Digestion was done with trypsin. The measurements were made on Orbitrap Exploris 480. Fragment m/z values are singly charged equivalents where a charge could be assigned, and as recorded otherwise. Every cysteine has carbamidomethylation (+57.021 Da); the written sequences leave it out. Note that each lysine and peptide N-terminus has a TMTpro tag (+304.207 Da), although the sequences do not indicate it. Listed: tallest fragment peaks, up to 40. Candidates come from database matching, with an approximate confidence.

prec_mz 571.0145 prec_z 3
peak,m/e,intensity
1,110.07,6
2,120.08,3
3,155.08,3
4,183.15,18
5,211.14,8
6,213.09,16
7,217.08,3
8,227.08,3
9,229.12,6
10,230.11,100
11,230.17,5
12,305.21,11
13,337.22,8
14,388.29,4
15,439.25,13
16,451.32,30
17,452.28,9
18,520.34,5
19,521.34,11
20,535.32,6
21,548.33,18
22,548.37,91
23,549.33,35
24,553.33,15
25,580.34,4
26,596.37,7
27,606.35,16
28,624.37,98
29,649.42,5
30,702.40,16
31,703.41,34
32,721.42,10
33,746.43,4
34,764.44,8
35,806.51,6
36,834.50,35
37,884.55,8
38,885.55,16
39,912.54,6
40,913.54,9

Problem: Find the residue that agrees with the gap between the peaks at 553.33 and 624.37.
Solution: Subtraction gives 71.04, which matches the residue mass of alanine (A) (71.04).

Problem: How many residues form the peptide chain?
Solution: 10 amino acid residues.

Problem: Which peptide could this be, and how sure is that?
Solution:
1. FTAPLLDTPK (confidence 99%)

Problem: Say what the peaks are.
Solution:
mz,ion
451.32,y1
548.37,y2
649.42,y3
764.44,y4
452.28,b1
553.33,b2
624.37,b3
721.42,b4
834.50,b5
746.43,y4-H2O
535.32,b2-H2O
606.35,b3-H2O
703.41,b4-H2O
596.37,a3
806.51,a5
183.15,int PL-CO
211.14,int PL
217.08,int DT
229.12,int LD
439.25,int PLLD
120.08,immonium F
305.21,intact tag